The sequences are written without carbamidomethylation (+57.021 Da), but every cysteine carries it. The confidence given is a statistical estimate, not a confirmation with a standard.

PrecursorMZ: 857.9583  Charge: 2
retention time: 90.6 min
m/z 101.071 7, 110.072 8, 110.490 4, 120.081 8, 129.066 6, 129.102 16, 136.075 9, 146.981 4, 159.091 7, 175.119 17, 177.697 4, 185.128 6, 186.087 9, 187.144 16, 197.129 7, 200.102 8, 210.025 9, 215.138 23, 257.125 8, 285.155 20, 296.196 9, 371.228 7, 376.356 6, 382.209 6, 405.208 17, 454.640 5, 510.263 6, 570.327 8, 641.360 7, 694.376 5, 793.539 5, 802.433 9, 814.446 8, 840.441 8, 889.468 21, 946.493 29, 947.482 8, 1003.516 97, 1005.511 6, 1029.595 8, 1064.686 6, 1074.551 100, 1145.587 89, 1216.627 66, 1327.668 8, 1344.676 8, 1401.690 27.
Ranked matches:
1. LTVGQAAAGGSGNLLTER (very high, 99%)
Modifications: none
Molecular formula: C71H123N23O26
Matched intensity: 77%
Backbone bonds with an ion: 11 of 17
From protein: Plakophilin-2 (PKP2, Q99959)
Stretches of unproven order: L1-T2, V3-G4, G12-L15, T16-E17
Assignments: {"175.12": "y1 +R", "405.21": "y3 +TE", "802.43": "y7", "889.47": "y8 +S", "946.49": "y9 +G", "1003.52": "y10 +G", "1074.55": "y11 +A", "1145.59": "y12 +A", "1216.63": "y13 +A", "1344.68": "y14 +Q", "215.14": "b2 +LT", "371.23": "b4 +VG", "570.33": "b6 +QA", "641.36": "b7 +A", "1327.67": "y14-NH3", "197.13": "b2-H2O", "296.20": "b3-H2O", "187.14": "a2", "129.07": "internal-AG", "186.09": "internal-GQ", "200.10": "internal-QA", "257.13": "internal-GQA", "285.16": "internal-VGQ", "101.07": "immonium Q"}

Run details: Species sampled: Homo sapiens. Recorded for this sample: material: cultured cells; method: SILAC triplex (light, medium, heavy), Q Exactive HCD DDA; mixed cell types: embryonic stem cells, embryonic stem cell-derived MSC, bone marrow-derived MSC; extract: chromatin-bound protein fraction; fraction: 6. Method used for fragmentation: HCD.